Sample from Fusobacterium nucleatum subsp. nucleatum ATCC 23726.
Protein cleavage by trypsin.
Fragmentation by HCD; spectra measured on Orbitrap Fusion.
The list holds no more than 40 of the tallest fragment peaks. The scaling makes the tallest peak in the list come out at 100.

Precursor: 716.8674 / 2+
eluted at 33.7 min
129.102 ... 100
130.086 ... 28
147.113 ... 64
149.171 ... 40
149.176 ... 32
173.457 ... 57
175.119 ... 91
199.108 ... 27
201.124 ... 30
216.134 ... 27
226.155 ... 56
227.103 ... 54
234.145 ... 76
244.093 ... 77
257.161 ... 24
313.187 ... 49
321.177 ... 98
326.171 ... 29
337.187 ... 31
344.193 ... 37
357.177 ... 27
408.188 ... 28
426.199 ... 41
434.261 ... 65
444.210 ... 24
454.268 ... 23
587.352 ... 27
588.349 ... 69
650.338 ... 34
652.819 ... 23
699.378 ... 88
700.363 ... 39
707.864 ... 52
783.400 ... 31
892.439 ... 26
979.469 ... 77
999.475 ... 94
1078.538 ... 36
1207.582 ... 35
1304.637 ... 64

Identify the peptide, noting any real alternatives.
{"KPEVSNGATDISSK": "99%"}

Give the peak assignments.
129.102 y1-H2O
321.177 y3
999.475 b10
979.469 y10
234.145 y2
434.261 y4
1304.637 y13
147.113 y1
226.155 b2
227.103 int(PE)
707.864 prec-H2O 2+
1078.538 y11
1207.582 y12
650.338 y6
783.400 b8
337.187 b3-H2O
201.124 int(IS)
326.171 int(PEV)
130.086 y1-NH3
216.134 y2-H2O
199.108 int(PE-CO)
892.439 y9
652.819 y13 2+
454.268 b4

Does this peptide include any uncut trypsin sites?
There are none.

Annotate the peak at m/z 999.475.
mz=999.475; ion=b10; description=the first 10 residues (KPEVSNGATD), charge 1+

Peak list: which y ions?
y1, y2, y3, y4, y6, y9, y10, y11, y12 and y13.

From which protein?
Autotransporter beta-domain protein (HMPREF0397_0697, D5RBW2), residues 1654 to 1667.